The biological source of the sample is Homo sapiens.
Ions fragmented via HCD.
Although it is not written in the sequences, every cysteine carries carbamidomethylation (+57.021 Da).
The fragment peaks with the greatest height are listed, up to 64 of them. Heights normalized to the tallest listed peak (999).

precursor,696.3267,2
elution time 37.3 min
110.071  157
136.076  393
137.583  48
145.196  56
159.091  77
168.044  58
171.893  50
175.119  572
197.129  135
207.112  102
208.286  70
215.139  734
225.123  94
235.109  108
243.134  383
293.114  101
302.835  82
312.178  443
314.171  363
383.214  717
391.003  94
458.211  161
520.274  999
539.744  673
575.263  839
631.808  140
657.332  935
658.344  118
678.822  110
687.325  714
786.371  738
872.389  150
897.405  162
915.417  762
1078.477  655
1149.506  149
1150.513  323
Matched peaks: 175.119 y1 +R, 312.178 y2 +H, 383.214 y3 +A, 520.274 y4 +H, 657.332 y5 +H, 786.371 y6 +E, 915.417 y7 +E, 458.211 y7++, 1078.477 y8 +Y, 539.744 y8++, 575.263 y9++ +A, 631.808 y10++ +L, 243.134 b2 +EL, 314.171 b3 +A, 897.405 y7-H2O, 225.123 b2-H2O, 215.139 a2, 687.325 parent-H2O++, 207.112 internal AY-CO, 235.109 internal AY, 293.114 internal YE, 110.071 Imm-H, 136.076 Imm-Y
Possible sequences:
1. ELAYEEHHAHR, 0.99
Calculated monoisotopic mass: 1390.6378 Da
From protein: Xaa-Arg dipeptidase (PM20D2, Q8IYS1)
Position in protein: 50-60
Stretches of unproven order: none